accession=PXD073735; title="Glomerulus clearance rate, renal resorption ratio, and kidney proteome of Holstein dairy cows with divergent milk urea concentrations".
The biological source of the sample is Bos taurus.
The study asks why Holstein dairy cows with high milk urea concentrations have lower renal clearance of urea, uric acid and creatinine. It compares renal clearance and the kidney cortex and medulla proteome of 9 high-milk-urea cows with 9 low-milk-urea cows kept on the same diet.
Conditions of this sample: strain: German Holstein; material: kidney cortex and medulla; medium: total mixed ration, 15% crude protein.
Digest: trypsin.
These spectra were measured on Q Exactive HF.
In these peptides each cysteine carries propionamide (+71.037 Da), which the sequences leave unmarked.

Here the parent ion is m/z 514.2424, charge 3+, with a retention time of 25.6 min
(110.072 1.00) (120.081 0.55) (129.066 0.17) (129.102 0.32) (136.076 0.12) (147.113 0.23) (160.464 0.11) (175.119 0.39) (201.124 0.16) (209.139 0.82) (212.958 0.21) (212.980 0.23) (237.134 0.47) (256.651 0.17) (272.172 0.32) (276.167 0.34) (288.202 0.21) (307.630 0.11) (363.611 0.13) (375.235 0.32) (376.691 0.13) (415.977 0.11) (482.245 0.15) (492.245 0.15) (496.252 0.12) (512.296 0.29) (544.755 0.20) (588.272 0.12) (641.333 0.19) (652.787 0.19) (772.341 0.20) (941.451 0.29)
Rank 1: HVESFGDQEHVTR (confidence 99%)
Mass error: -0.8 ppm; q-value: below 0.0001; From protein: LDL receptor related protein associated protein 1 (LRPAP1, A0A3Q1MD85); Location: 317-329; Residues the ladder does not order: H1-V2, G6-D7
Peak annotations:
* 110.072 = immonium H
* 209.139 = a2
* 120.081 = immonium F
* 237.134 = b2
* 175.119 = y1
* 276.167 = y2
* 375.235 = y3
* 512.296 = y4
* 941.451 = y8
* 772.341 = b7
* 544.755 = y9++
* 652.787 = y11++
* 641.333 = y5
* 256.651 = y4++
* 201.124 = VT internal
* 376.691 = y6-NH3++
* 588.272 = y10++